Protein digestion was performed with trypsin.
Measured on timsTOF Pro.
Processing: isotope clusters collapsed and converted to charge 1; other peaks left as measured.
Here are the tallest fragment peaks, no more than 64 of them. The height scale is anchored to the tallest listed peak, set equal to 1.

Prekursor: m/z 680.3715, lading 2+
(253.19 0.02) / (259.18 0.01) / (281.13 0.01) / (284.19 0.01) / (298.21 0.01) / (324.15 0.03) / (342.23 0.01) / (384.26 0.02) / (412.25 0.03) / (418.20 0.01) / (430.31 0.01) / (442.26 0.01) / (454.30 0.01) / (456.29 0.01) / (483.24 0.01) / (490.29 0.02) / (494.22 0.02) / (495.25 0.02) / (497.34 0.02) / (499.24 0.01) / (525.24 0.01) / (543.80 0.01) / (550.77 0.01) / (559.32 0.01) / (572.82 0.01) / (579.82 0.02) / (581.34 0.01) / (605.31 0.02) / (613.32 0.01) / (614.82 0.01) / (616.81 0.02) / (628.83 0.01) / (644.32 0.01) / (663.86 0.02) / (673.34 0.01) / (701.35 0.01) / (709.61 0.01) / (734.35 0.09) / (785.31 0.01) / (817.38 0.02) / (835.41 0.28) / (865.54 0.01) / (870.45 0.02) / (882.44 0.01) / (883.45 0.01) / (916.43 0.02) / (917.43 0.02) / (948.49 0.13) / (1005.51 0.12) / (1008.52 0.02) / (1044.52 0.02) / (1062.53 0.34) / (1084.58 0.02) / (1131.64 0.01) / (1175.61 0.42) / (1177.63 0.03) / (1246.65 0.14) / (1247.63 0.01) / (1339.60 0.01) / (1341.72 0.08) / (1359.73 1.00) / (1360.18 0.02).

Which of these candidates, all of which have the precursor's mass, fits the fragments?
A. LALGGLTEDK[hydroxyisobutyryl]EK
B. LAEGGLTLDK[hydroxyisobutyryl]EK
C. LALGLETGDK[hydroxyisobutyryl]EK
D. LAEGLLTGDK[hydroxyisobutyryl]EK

Which one? A, LALGGLTEDK[hydroxyisobutyryl]EK.

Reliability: strong, 85%
Ion assignments: 298.21 -> b3, 384.26 -> a5, 412.25 -> b5, 418.20 -> y6++, 490.29 -> y3, 605.31 -> y4, 614.82 -> y11-H2O++, 734.35 -> y5, 817.38 -> y6-H2O, 835.41 -> y6, 870.45 -> b9, 948.49 -> y7, 1005.51 -> y8, 1044.52 -> y9-H2O, 1062.53 -> y9, 1084.58 -> b10, 1175.61 -> y10, 1246.65 -> y11, 1359.73 -> prec